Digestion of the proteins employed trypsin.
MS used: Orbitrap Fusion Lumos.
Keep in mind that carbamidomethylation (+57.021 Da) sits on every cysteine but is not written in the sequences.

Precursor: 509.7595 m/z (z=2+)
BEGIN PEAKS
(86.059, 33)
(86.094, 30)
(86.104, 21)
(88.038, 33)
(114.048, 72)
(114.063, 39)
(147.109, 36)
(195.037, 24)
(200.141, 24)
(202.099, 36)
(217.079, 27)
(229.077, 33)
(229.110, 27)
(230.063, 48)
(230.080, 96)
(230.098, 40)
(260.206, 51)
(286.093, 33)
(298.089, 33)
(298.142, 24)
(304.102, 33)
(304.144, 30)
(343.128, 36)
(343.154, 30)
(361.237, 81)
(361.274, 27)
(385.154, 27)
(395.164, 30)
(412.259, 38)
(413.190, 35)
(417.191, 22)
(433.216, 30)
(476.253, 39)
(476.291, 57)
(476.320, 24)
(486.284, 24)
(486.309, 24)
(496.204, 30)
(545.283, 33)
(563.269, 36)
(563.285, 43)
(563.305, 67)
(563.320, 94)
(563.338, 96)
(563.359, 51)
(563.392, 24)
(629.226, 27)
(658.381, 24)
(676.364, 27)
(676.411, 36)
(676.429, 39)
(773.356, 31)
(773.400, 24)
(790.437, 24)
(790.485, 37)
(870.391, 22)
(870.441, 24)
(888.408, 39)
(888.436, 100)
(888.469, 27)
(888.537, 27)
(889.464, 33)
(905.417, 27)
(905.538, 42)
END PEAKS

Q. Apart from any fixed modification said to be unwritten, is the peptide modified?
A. Yes. Modification entry: acetylation on the N-terminus.

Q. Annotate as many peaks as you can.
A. y1 (147.109), y2 (260.206), y3 (361.237), y4 (476.253), y5 (563.305), y6 (676.364), y7 (790.437), y8 (905.417), b1 (114.048), b2 (229.077), b3 (343.128), y5-H2O (545.283), y6-H2O (658.381), y7-NH3 (773.400), y8-NH3 (888.436), a1 (86.059), int. SDT-H2O (286.093), int. SDT (304.102), int. DNL (343.154), int. LSDT (417.191), imm(L/I) (86.094), imm(D) (88.038)

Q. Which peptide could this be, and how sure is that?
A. [Acetyl]-ADNLSDTLK [secure]

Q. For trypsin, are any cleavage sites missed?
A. None were missed.

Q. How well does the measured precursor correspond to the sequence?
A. The theoretical value, m/z 509.7562, yields a relative error of +6.5 ppm.

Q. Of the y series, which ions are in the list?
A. y1, y2, y3, y4, y5, y6, y7 and y8.

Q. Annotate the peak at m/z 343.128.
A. The ion b3 accounts for m/z 343.128: the first 3 residues (ADN), charge 1+.